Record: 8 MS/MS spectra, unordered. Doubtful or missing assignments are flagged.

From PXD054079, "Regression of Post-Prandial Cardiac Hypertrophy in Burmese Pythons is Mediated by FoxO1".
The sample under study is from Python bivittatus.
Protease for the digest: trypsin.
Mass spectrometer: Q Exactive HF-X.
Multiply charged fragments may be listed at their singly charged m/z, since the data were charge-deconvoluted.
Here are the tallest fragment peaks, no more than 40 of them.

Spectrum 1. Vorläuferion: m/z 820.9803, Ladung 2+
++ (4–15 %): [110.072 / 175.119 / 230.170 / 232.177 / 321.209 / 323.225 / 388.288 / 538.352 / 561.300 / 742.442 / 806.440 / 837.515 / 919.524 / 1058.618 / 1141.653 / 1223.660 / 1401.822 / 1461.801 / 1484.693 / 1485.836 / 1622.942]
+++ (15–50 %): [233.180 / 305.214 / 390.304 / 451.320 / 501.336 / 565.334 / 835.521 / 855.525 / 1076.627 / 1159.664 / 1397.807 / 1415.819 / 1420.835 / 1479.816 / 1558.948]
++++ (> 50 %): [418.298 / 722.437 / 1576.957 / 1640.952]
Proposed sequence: (tmtpro)-IM(ox)P(ox)QLPSSK(tmtpro)
Estimated confidence: favoured
Close rivals: none in contention
Ion assignments: whole tag (305.214), a1 (390.304), b1 (418.298), y1 (451.320), b2-CH4SO (501.336), y2 (538.352), b2 (565.334), y4 (722.437), b4-CH4SO (742.442), b4 (806.440), y5 (835.521), b5-CH4SO (855.525), b5 (919.524), y7-H2O (1058.618), y7 (1076.627), y8-CH4SO (1159.664), y8 (1223.660), p (1640.952)

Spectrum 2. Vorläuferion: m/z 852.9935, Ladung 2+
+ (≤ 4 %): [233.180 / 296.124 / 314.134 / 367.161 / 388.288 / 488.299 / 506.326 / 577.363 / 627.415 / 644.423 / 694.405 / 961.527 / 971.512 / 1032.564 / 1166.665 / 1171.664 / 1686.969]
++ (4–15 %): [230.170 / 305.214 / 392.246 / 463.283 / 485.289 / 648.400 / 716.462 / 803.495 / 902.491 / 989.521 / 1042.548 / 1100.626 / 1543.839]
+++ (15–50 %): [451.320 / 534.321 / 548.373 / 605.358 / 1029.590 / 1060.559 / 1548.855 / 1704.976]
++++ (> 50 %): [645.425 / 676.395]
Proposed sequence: (tmtpro)-SAAAAPESAPPK(tmtpro)
Estimated confidence: secure
Close rivals: none in contention
Mods: a TMTpro tag on the N-terminus and a TMTpro tag on K12 | Calculated mass: 1703.9703 Da | Residues the ladder does not order: P6-E7
Ion assignments: internal PES-H2O (296.124), whole tag (305.214), internal PES (314.134), b1 (392.246), y1 (451.320), b2 (463.283), a3 (506.326), b3 (534.321), y2 (548.373), a4 (577.363), b4 (605.358), y3-H2O (627.415), y3 (645.425), a5 (648.400), b5 (676.395), y4 (716.462), y5 (803.495), b7 (902.491), a8 (961.527), b8-H2O (971.512), b8 (989.521), y7 (1029.590), a9 (1032.564), b9-H2O (1042.548), b9 (1060.559), y8 (1100.626), y9 (1171.664), p (1704.976)

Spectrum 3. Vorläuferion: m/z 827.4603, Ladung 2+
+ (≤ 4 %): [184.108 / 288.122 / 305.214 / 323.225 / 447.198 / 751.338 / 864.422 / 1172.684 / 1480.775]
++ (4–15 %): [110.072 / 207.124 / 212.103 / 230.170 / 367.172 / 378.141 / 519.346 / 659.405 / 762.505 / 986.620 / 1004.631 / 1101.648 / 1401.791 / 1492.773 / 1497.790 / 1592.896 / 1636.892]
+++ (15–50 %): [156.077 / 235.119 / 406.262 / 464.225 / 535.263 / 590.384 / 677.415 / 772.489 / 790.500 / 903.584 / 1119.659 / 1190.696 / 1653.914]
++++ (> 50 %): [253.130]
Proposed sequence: (tmtpro)-TIASLLTDAPNPH
Estimated confidence: secure
Close rivals: none in contention
Mods: a TMTpro tag on the N-terminus | Calculated mass: 1652.9058 Da | Residues the ladder does not order: none
Ion assignments: Imm-H (110.072), y1 (156.077), internal PN-CO (184.108), internal PN (212.103), y2-H2O (235.119), y2 (253.130), whole tag (305.214), y3 (367.172), b1 (406.262), y4-NH3 (447.198), y4 (464.225), b2 (519.346), y5 (535.263), b3 (590.384), b4-H2O (659.405), b4 (677.415), y7 (751.338), a5 (762.505), b5-H2O (772.489), b5 (790.500), y8 (864.422), b6 (903.584), b7-H2O (986.620), b7 (1004.631), b8-H2O (1101.648), b8 (1119.659), b9-H2O (1172.684), b9 (1190.696), b11 (1401.791), p (1653.914)

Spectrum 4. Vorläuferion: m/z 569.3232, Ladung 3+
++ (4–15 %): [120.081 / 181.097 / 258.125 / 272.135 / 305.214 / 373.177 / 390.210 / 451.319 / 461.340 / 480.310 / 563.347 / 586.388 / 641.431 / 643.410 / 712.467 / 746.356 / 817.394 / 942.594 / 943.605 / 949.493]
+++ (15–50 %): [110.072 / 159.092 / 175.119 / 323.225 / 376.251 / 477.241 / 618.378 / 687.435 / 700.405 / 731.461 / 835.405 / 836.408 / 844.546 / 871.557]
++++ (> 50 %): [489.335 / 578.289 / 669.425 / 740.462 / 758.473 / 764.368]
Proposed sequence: (tmtpro)-ALPTALAWTSTNR
Estimated confidence: secure
Close rivals: none in contention
Mods: a TMTpro tag on the N-terminus | Calculated mass: 1704.9484 Da | Residues the ladder does not order: T11-N12
Ion assignments: Imm-W (159.092), y1 (175.119), internal AW (258.125), y2-NH3 (272.135), whole tag (305.214), b1 (376.251), y3 (390.210), a2 (461.340), y4 (477.241), b2 (489.335), y5 (578.289), b3 (586.388), b4-H2O (669.425), b4 (687.435), b5-H2O (740.462), y6-H2O (746.356), b5 (758.473), y6 (764.368), y7-H2O (817.394), y7 (835.405), b6 (871.557), b7 (942.594)

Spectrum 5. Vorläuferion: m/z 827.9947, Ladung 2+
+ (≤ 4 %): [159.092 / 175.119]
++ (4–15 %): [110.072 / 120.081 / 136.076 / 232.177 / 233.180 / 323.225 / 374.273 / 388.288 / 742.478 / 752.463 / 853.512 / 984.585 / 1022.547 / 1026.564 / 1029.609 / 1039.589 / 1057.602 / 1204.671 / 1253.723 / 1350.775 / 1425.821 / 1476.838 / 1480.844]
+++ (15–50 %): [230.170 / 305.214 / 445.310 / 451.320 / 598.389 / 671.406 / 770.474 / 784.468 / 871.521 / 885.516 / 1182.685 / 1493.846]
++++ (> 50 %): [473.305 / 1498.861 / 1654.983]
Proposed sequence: (tmtpro)-PAPTVTWFK(tmtpro)
Estimated confidence: secure
Close rivals: none in contention
Mods: a TMTpro tag on the N-terminus and a TMTpro tag on K9 | Calculated mass: 1653.9740 Da | Residues the ladder does not order: P3-T4
Ion assignments: Imm-F (120.081), Imm-W (159.092), whole tag (305.214), a1 (374.273), a2 (445.310), y1 (451.320), b2 (473.305), y2 (598.389), b4 (671.406), a5 (742.478), b5-H2O (752.463), b5 (770.474), y3 (784.468), b6-H2O (853.512), b6 (871.521), y4 (885.516), y5 (984.585), a7 (1029.609), b7-H2O (1039.589), b7 (1057.602), y7 (1182.685), b8 (1204.671), y8 (1253.723), p (1654.983)

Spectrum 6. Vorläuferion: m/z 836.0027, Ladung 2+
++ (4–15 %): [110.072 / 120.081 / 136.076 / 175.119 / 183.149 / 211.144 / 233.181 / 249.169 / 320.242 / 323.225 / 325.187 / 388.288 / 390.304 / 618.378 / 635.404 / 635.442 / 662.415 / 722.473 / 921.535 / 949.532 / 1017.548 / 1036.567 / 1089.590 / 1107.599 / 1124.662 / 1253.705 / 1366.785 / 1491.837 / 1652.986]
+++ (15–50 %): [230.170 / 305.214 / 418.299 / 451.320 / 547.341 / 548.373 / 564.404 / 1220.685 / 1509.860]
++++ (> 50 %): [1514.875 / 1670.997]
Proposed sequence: (tmtpro)-LEAW(diox)LSALK(tmtpro)
Estimated confidence: probable
Close rivals: none in contention
Mods: a TMTpro tag on the N-terminus, dioxidation on W4 and a TMTpro tag on K9 | Calculated mass: 1669.9900 Da | Residues the ladder does not order: W4-L5
Ion assignments: whole tag (305.214), a1 (390.304), b1 (418.299), y1 (451.320), b2 (547.341), y2 (564.404), b3 (618.378), y3 (635.442), y4 (722.473), a5 (921.535), b5 (949.532), b6 (1036.567), b7-H2O (1089.590), b7 (1107.599), y7 (1124.662), b8 (1220.685), y8 (1253.705), p (1670.997)

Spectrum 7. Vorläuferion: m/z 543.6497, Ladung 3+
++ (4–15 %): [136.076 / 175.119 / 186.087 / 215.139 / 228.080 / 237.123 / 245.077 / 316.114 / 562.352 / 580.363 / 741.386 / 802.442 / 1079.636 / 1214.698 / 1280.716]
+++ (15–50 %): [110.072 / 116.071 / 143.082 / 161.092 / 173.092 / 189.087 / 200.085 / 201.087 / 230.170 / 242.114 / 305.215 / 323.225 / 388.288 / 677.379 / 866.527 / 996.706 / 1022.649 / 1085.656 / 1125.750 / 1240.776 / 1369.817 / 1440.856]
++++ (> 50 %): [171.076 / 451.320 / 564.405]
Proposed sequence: STAEDEK(tmtpro)LK(tmtpro)
Estimated confidence: secure
Close rivals: none in contention
Mods: a TMTpro tag on K7 and a TMTpro tag on K9 | Calculated mass: 1627.9278 Da | Residues the ladder does not order: S1-T2
Ion assignments: a2 (161.092), b2-H2O (171.076), internal TA (173.092), b2 (189.087), internal AE (201.087), b3-H2O (242.114), internal ED (245.077), whole tag (305.215), internal AED (316.114), y1 (451.320), internal EK(tmtpro) (562.352), y2 (564.405), internal DEK(tmtpro) (677.379), y3 (996.706), y4 (1125.750), y5 (1240.776), y6 (1369.817), y7 (1440.856)

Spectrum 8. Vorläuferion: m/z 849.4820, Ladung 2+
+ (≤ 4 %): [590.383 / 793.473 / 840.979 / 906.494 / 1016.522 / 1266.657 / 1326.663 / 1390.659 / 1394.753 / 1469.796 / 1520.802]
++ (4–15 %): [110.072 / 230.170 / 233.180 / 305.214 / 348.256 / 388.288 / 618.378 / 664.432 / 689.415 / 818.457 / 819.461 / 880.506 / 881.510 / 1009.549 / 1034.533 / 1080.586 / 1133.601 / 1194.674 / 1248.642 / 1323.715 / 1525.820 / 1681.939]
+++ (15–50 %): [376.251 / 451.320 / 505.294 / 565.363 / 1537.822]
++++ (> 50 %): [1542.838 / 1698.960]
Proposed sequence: (tmtpro)-AEIAESQ(deam)VNK(tmtpro)
Estimated confidence: secure
Close rivals: none in contention
Mods: a TMTpro tag on the N-terminus, deamidation on Q7 and a TMTpro tag on K10 | Calculated mass: 1696.9493 Da | Residues the ladder does not order: none
Ion assignments: whole tag (305.214), a1 (348.256), b1 (376.251), y1 (451.320), b2 (505.294), y2 (565.363), a3 (590.383), b3 (618.378), y3 (664.432), b4 (689.415), y4 (793.473), b5 (818.457), y5 (880.506), y6 (1009.549), b7-H2O (1016.522), b7 (1034.533), y7 (1080.586), b8 (1133.601)